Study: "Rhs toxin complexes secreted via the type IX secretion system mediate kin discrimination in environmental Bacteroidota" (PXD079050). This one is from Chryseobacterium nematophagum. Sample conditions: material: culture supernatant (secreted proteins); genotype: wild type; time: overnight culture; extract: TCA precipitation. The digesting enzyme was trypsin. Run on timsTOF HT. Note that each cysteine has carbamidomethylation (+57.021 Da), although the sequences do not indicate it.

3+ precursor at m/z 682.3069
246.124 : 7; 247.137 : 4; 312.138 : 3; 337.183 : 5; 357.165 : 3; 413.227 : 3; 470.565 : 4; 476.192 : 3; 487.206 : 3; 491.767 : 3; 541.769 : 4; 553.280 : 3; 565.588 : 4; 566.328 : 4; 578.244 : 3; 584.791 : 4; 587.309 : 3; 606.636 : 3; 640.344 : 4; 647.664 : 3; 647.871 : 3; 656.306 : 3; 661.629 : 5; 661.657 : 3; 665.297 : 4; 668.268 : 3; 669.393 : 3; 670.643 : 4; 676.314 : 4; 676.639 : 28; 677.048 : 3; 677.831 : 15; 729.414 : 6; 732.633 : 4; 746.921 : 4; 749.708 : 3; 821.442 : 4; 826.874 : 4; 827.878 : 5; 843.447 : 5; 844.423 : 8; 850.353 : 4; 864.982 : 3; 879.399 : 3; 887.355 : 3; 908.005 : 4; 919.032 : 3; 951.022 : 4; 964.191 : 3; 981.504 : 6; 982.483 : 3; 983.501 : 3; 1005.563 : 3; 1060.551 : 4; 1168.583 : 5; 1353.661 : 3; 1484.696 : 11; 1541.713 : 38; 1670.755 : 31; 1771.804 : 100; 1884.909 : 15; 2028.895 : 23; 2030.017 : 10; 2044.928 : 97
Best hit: CLTEGMWWHDFLFFR (prob. 99%)
PTMs: only the fixed ones | Chemical formula: C98H129N23O22S2 | Share of listed intensity explained: 63% | Source protein: Uncharacterized protein (D1632_05550, A0A3M7LFU7) | Protein's organism: Chryseobacterium nematophagum
Fragment matches: a(2) at 246.124 | b(3)-H2O at 357.165 | p-H2O+++ at 676.314 | p-NH3+++ at 676.639 | y(5) at 729.414 | y(12)-H2O++ at 826.874 | y(6) at 844.423 | y(7) at 981.504 | y(9) at 1353.661 | y(10) at 1484.696 | y(11) at 1541.713 | y(12) at 1670.755 | y(13) at 1771.804 | y(14) at 1884.909 | p at 2044.928